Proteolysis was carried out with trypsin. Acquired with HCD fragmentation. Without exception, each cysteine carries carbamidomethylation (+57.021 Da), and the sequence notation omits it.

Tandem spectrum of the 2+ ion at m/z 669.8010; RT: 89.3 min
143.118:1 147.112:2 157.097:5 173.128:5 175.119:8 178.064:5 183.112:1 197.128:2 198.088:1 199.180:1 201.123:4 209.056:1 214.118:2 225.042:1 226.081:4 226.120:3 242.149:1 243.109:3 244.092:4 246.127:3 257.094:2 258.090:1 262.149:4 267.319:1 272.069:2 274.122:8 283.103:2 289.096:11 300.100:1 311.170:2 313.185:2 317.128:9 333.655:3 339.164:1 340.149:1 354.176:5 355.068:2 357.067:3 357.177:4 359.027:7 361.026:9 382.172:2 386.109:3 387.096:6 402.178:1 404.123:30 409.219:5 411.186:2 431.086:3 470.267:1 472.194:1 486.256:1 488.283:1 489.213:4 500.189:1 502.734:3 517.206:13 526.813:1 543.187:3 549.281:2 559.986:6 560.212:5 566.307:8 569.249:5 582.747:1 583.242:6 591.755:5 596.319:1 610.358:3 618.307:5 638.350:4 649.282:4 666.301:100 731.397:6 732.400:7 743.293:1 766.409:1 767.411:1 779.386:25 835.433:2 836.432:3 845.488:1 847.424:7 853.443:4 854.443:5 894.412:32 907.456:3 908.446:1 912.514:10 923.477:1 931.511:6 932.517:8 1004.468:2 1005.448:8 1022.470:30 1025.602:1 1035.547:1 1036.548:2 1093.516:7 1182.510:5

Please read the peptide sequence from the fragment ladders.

The uncharged mass of the precursor at m/z 669.8010 (2+) is 1337.587 Da.

y series from the C-terminal end, starting value H2O + H+ (19.018):
y1 175.119: +156.101 = R
y2 262.149: +87.030 = S
y3 409.219: +147.070 = F
y4 569.249: +160.030 = C(+57.02)
y5 666.301: +97.052 = P
y6 779.386: +113.085 = L/I
y7 894.412: +115.026 = D
y8 1022.470: +128.058 = Q
y9 1182.510: +160.040 = C(+57.02)
Gap between the last y ion and the whole peptide (MH+): 156.08 = a gap that may be R, or G + V (this step gives no order)

b-ion series, N-terminus onward, starting at 1.007 (a proton):
b ion 157.097: +156.090 = a gap that may be R, or G + V (this step gives no order)
b ion 317.128: +160.031 = C(+57.02)
b ion 560.212: +243.084 = a gap that may be D + Q, or E + N, or G + W (this step gives no order)

These steps get as far as [gap 156.090]CQDLPCFSR, leaving the gaps open. L = Leu or Ile.

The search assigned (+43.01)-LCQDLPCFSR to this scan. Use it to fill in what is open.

- (+43.01)-L: calculated 156.090, observed 156.090
The whole peptide comes to 1337.586 Da, against 1337.587 measured.

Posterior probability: 99%
Assigned peaks:
175.119	y1+ +R
262.149	y2+ +S
409.219	y3+ +F
569.249	y4+ +C
666.301	y5+ +P
333.655	y5++
779.386	y6+ +L
894.412	y7+ +D
1022.470	y8+ +Q
1182.510	y9+ +C
591.755	y9++
157.097	b1+ +(+43.01)-L
317.128	b2+ +C
560.212	b4+ +QD
649.282	y5-NH3+
1004.468	y8-H2O+
1005.448	y8-NH3+
502.734	y8-H2O++
582.747	y9-H2O++
583.242	y9-NH3++
543.187	b4-NH3+
244.092	int(QD)
258.090	int(PC)
289.096	int(CQ)
357.177	int(QDL)
404.123	int(CQD)
517.206	int(CQDL)